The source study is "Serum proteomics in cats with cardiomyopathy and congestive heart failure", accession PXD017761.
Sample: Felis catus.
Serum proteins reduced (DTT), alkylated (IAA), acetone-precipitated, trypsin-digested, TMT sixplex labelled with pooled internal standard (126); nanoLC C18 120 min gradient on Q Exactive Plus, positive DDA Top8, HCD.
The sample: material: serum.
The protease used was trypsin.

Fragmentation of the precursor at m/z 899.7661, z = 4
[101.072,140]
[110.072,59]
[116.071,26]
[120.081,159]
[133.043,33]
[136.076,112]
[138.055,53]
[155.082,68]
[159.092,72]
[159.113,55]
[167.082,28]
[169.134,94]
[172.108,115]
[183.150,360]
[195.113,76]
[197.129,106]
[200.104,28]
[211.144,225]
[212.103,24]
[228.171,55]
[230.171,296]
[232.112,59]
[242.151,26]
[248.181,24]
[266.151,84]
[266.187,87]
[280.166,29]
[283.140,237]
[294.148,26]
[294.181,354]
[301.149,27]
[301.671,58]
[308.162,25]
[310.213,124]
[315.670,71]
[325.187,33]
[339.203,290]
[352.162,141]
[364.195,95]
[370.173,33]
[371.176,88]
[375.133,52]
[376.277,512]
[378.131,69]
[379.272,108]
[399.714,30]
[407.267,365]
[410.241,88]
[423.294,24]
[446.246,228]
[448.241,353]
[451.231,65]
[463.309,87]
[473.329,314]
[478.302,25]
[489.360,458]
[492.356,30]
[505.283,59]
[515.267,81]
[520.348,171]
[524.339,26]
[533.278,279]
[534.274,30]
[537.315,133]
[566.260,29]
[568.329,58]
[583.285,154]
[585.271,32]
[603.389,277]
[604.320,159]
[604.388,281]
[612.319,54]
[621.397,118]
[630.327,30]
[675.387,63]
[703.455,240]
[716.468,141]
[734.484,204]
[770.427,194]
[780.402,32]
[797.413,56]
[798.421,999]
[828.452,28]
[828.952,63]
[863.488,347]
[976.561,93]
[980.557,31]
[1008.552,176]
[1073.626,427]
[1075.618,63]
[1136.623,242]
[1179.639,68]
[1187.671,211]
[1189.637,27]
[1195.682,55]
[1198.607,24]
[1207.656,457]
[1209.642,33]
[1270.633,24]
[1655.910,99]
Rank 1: [TMT6plex]-TDSPPAPIQAPPVILTLPGQSVNPLC[Carbamidomethyl]VDIK[TMT6plex]
Est. probability: 0.99
Alternatives: none
Modifications: a TMT 6/10/11-plex tag on the N-terminus, carbamidomethylation on C26 and a TMT 6/10/11-plex tag on K30 | Calculated monoisotopic mass: 3595.0101 Da | Explained intensity: 71% | Cleavages seen: 15 of 29 | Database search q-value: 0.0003 | Protein match: Inter-alpha-trypsin inhibitor heavy chain 4 (ITIH4, A0ABI7XZM6) | Position in protein: 780-809 | Species: Felis catus | Residues whose order the peaks leave open: T1-D2, P5-A6, P7-I8, P11-L17, P18-V22, P24-L25
Fragment ions: 376.277 = y1 | 489.360 = y2 | 604.388 = y3 | 703.455 = y4 | 863.488 = y5 | 1073.626 = y7 | 537.315 = y7++ | 1187.671 = y8 | 1655.910 = y13 | 828.452 = y13++ | 446.246 = b2 | 533.278 = b3 | 630.327 = b4 | 798.421 = b6 | 1008.552 = b8 | 1136.623 = b9 | 1207.656 = b10 | 294.181 = y3-NH3++ | 515.267 = b3-H2O | 612.319 = b4-H2O | 1189.637 = b10-H2O | 505.283 = a3 | 770.427 = a6 | 980.557 = a8 | 155.082 = internal PG | 169.134 = internal PV-CO | 172.108 = internal QA-CO | 183.150 = internal PI-CO | 195.113 = internal PP | 197.129 = internal PV | 200.104 = internal QA | 211.144 = internal PI | 212.103 = internal NP | 242.151 = internal IQ | 266.151 = internal PPA | 283.140 = internal PGQ | 301.149 = internal SVN | 310.213 = internal PVI | 325.187 = internal NPL | 339.203 = internal PIQ | 370.173 = internal PGQS | 371.176 = internal PLC[Carbamidomethyl] | 375.133 = internal C[Carbamidomethyl]VD | 407.267 = internal PPVI | 410.241 = internal APIQ | 423.294 = internal PVIL | 520.348 = internal PPVIL | 583.285 = internal PGQSVN | 585.271 = internal PLC[Carbamidomethyl]VD | 621.397 = internal PPVILT | 101.072 = Q immonium | 133.043 = C(cam) immonium | 230.171 = whole tag